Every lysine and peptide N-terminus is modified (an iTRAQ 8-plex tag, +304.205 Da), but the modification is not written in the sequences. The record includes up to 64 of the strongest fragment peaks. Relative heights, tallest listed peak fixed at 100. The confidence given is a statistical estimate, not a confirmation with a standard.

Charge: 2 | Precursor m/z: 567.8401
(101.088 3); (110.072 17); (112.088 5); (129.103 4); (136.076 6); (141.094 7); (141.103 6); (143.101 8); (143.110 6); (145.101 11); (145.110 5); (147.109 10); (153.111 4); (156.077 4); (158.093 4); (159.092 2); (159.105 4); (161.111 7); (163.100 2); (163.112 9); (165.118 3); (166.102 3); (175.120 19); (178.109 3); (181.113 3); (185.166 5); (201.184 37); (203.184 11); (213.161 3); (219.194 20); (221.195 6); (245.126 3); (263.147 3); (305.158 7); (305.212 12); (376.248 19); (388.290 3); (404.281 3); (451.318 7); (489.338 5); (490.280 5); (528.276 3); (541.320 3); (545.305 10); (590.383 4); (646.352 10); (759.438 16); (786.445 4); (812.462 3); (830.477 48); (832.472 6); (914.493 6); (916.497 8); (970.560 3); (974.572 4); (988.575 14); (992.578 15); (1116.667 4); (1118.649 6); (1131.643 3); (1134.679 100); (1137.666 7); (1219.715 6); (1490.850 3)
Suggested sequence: AITPSVSR (high)
Mods: only the fixed ones; Intensity explained: 36%; Cleavages seen: 4 of 7; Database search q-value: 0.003; Protein match: Keratin, type II cytoskeletal 5 (KRT5, P13647); Species: Homo sapiens; Measured neutral mass: 1133.666 Da; Cleavage: one end was not made by the enzyme; Order not shown by the fragments: P4-S7
Peaks accounted for:
(101.088 3) = ?; (110.072 17) = ?; (112.088 5) = R-NH3 immonium; (129.103 4) = ?; (136.076 6) = ?; (141.094 7) = ?; (141.103 6) = ?; (143.101 8) = ?; (143.110 6) = ?; (145.101 11) = ?; (145.110 5) = ?; (147.109 10) = ?; (153.111 4) = ?; (156.077 4) = ?; (158.093 4) = y1-NH3; (159.092 2) = ?; (159.105 4) = ?; (161.111 7) = ?; (163.100 2) = ?; (163.112 9) = ?; (165.118 3) = ?; (166.102 3) = ?; (175.120 19) = y1; (178.109 3) = ?; (181.113 3) = ?; (185.166 5) = ?; (201.184 37) = ?; (203.184 11) = ?; (213.161 3) = ?; (219.194 20) = ?; (221.195 6) = ?; (245.126 3) = y2-NH3; (263.147 3) = ?; (305.158 7) = ?; (305.212 12) = intact tag; (376.248 19) = b1; (388.290 3) = ?; (404.281 3) = ?; (451.318 7) = ?; (489.338 5) = b2; (490.280 5) = ?; (528.276 3) = y5-NH3; (541.320 3) = ?; (545.305 10) = y5; (590.383 4) = b3; (646.352 10) = y6; (759.438 16) = y7; (786.445 4) = ?; (812.462 3) = ?; (830.477 48) = ?; (832.472 6) = ?; (914.493 6) = ?; (916.497 8) = ?; (970.560 3) = ?; (974.572 4) = ?; (988.575 14) = ?; (992.578 15) = ?; (1116.667 4) = ?; (1118.649 6) = ?; (1131.643 3) = ?; (1134.679 100) = precursor; (1137.666 7) = ?; (1219.715 6) = ?; (1490.850 3) = ?

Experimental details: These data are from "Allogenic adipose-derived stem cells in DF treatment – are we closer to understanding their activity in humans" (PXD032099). Sample from Homo sapiens. Sample details: material: wound scraping; clinical group: neuropathic diabetic foot ulcer. The protease used was trypsin. For these measurements the instrument was Q Exactive. Fragment peaks have been charge-reduced to 1+ wherever their charge could be determined.